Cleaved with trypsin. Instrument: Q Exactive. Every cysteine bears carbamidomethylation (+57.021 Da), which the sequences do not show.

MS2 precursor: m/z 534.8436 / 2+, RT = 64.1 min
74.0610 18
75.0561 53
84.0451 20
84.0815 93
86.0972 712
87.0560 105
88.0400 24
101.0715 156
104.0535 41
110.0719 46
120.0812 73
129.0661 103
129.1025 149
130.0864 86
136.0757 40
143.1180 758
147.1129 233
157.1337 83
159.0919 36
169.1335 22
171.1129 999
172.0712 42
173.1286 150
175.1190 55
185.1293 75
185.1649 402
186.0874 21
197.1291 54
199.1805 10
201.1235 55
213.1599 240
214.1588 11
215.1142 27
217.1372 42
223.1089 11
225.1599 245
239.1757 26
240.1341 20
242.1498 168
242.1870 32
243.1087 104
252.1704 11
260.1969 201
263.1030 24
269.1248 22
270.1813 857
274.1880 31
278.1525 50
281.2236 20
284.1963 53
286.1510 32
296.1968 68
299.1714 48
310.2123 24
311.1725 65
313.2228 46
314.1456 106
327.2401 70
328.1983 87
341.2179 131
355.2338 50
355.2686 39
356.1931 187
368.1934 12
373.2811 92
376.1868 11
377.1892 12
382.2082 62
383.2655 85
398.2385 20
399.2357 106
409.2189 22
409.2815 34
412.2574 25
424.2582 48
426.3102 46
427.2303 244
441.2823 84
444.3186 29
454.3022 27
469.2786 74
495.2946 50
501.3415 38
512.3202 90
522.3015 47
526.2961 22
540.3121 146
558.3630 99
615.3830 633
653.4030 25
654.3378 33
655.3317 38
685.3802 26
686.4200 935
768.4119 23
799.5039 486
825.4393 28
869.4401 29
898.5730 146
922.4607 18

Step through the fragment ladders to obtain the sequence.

The 2+ precursor ion, m/z 534.8436, has neutral mass 1067.673 Da.

y series read C-terminus first; origin at water plus a proton (19.018):
y1 147.1129: +128.0951 = K
y2 260.1969: +113.0840 = L/I
y3 373.2811: +113.0842 = L/I
y4 444.3186: +71.0375 = A
y5 501.3415: +57.0229 = G
y6 558.3630: +57.0215 = G
y7 615.3830: +57.0200 = G
y8 686.4200: +71.0370 = A
y9 799.5039: +113.0839 = L/I
y10 898.5730: +99.0691 = V
From the final y ion to the full peptide (MH+): 170.11 = tentatively A + V, or G + L/I, order unknown

Here is the b series, read from the N-terminus and starting from a proton (1.007):
b2 171.1129: +170.1056 = tentatively A + V, or G + L/I, order unknown
b3 270.1813: +99.0684 = V
b4 383.2655: +113.0842 = L/I
b5 454.3022: +71.0367 = A

So far the sequence reads <170.1056>VLAGGGALLK, with masses in place of the unread parts. L = Leu or Ile.

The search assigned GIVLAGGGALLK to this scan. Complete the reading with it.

170.1056 = GI (calculated 170.106)
Calculated mass 1067.670 Da; observed 1067.673 Da.

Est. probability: 0.99
Identified fragments: immonium K-NH3 at 84.0815, immonium L/I at 86.0972, int. AG-CO at 101.0715, int. AG at 129.0661, y1-H2O at 129.1025, y1-NH3 at 130.0864, a2 at 143.1180, y1 at 147.1129, int. LA-CO at 157.1337, b2 at 171.1129, int. GGG at 172.0712, int. LA at 185.1293, int. IV-CO at 185.1649, int. AGG at 186.0874, int. IV at 213.1599, int. LAG at 242.1498, a3 at 242.1870, int. AGGG at 243.1087, b3-H2O at 252.1704, y2 at 260.1969, b3 at 270.1813, int. VLA at 284.1963, int. LAGG at 299.1714, int. VLAG at 341.2179, int. GALL at 355.2338, y3-H2O at 355.2686, y3 at 373.2811, b4 at 383.2655, y4-H2O at 426.3102, y4 at 444.3186, b5 at 454.3022, y5 at 501.3415, y6 at 558.3630, y7 at 615.3830, y8 at 686.4200, y9 at 799.5039, y10 at 898.5730